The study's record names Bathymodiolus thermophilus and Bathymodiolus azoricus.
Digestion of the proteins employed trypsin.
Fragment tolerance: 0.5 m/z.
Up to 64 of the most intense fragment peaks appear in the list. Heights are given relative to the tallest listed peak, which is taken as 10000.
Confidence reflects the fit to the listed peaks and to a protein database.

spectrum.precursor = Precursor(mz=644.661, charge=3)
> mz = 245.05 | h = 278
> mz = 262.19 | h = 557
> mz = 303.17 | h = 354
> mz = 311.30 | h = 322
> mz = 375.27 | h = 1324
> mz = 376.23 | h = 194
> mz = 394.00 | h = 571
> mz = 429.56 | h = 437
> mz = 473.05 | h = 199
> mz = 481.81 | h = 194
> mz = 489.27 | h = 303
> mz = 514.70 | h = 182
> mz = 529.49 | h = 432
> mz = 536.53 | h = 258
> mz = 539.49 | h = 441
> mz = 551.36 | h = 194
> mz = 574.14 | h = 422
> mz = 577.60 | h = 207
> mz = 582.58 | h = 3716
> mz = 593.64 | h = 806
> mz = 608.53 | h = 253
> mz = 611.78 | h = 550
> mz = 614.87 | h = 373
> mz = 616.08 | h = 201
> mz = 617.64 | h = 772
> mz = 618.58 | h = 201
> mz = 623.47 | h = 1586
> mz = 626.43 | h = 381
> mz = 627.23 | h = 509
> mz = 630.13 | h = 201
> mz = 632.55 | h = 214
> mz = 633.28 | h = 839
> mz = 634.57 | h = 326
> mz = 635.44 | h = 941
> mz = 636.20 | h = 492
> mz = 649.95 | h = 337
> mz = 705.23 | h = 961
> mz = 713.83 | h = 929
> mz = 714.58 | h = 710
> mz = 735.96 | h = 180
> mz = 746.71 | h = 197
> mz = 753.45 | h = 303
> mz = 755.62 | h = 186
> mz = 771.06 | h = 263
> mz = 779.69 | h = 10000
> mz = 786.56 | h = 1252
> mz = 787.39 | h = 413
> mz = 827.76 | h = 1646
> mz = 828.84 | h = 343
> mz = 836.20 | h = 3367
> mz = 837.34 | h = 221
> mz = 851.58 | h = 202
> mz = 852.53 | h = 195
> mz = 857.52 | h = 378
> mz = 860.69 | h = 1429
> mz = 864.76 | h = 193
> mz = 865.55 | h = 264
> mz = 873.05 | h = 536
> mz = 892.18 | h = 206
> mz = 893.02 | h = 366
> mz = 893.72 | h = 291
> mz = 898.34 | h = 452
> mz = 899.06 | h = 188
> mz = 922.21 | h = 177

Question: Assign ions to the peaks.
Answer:
y2 +KR	303.17
y7	786.56
y8 +A	857.52
y10^2+ +TL	536.53
y11^2+ +N	593.64
y12^2+ +L	649.95
y14^2+ +MQ	779.69
y15^2+ +I	836.20
y16^2+ +N	893.02
b2 +M[Oxidation]N	262.19
b3 +I	375.27
y13-H2O^2+	705.23
y13^2+ or b13-H2O^2+	713.83
b3 M+1	376.23
y7 M+1	787.39

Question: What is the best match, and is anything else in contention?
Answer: M[Oxidation]NIMQLNTLAPAEGEKR
ID confidence: very strong, 99%

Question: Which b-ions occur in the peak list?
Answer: b2 and b3.

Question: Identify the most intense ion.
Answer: The peak at m/z 779.69 is the ion y14^2+, which here means the last 14 residues (MQLNTLAPAEGEKR), charge 2+.

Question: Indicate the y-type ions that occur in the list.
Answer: y2, y7, y8, y10, y11, y12, y14, y15 and y16.

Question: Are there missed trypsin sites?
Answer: Cleavage did not occur after K16; the total is 1.